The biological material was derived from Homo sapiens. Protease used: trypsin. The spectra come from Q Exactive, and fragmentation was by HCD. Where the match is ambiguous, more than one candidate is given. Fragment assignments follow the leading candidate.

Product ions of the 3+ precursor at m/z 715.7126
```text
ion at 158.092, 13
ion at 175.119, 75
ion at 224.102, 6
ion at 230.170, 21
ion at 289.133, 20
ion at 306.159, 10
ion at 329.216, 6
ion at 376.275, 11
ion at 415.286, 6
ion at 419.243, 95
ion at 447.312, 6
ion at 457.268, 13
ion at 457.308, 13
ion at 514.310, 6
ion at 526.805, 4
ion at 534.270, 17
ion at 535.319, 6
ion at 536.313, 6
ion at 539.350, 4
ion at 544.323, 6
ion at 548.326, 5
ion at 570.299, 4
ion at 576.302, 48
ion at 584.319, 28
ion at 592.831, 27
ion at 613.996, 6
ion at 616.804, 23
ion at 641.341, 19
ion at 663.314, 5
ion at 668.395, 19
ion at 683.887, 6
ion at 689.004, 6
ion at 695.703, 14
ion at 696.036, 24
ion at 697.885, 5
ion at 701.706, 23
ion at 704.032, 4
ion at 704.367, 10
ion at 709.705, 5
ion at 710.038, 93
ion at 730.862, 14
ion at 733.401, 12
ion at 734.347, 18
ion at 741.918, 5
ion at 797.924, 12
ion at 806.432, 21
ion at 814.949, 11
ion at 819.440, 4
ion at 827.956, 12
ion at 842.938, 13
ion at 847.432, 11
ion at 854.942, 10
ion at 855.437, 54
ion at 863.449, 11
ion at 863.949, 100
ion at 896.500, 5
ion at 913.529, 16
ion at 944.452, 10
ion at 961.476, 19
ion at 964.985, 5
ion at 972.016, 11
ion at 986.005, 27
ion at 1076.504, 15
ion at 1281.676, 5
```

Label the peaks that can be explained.
175.119 → y1 +R
306.159 → y2 +M
419.243 → y3 +I
534.270 → y4 +D
663.314 → y5 +E
734.347 → y6 +A
847.432 → y7 +L
961.476 → y8 +N
1076.504 → y9 +D
616.804 → y10 2+ +R
730.862 → y12 2+ +VE
457.308 → b2 +(tmt)-AR
913.529 → b6
457.268 → b6 2+
535.319 → b7 2+ +R
592.831 → b8 2+ +D
741.918 → b11 2+ +NLA
806.432 → b12 2+ +E
863.949 → b13 2+ +D
986.005 → b15 2+ +IM
158.092 → y1-NH3
289.133 → y2-NH3
944.452 → y8-NH3
539.350 → b3-NH3
668.395 → b4-NH3
896.500 → b6-NH3
526.805 → b7-NH3 2+
584.319 → b8-NH3 2+
1281.676 → b9-NH3
641.341 → b9-NH3 2+
697.885 → b10-NH3 2+
733.401 → b11-NH3 2+
797.924 → b12-NH3 2+
854.942 → b13-H2O 2+
855.437 → b13-NH3 2+
709.705 → p-H2O 3+
710.038 → p-NH3 3+
230.170 → tag ion

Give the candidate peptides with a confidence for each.
(tmt)-ARVEVERDNLAEDIMR, 99%

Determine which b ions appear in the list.
b2, b6, b7, b8, b11, b12, b13 and b15.